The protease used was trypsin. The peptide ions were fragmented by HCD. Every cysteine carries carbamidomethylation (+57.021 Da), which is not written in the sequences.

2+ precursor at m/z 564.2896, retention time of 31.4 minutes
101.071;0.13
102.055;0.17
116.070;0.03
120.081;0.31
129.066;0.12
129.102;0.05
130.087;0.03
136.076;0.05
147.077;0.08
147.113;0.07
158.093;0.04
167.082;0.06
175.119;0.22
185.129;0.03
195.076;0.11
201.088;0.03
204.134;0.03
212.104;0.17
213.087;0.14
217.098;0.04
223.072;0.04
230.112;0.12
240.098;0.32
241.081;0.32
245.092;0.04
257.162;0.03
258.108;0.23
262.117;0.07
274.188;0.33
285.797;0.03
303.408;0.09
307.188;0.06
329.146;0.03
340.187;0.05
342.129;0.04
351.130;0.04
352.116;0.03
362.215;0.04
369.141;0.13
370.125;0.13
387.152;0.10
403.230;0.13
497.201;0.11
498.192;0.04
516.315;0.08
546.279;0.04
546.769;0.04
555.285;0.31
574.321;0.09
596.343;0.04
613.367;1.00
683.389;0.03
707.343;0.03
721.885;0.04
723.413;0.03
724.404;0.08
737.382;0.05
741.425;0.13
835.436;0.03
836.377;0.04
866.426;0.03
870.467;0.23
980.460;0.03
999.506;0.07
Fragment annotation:
101.071  a1
102.055  immonium E
158.093  y1-17
175.119  y1
230.112  a2
240.098  b2-18
241.081  b2-17
257.162  y2-17
258.108  b2
274.188  y2
307.188  y5^2
340.187  PLE internal
362.215  y6-18^2
369.141  b3-18
370.125  b3-17
387.152  b3
403.230  y3
497.201  b4-18
516.315  y4
555.285  p-18^2
596.343  y5-17
613.367  y5
707.343  b6-18
723.413  y6-18
724.404  y6-17
741.425  y6
836.377  b7-18
870.467  y7
999.506  y8
Possible sequences:
- QEEQPLEVR: 99%
Calculated mass: 1126.5619 Da
Matched intensity: 68%
Observed mass: 1126.565 Da
Cleavage: one end was not made by the enzyme
Residues the ladder does not order: none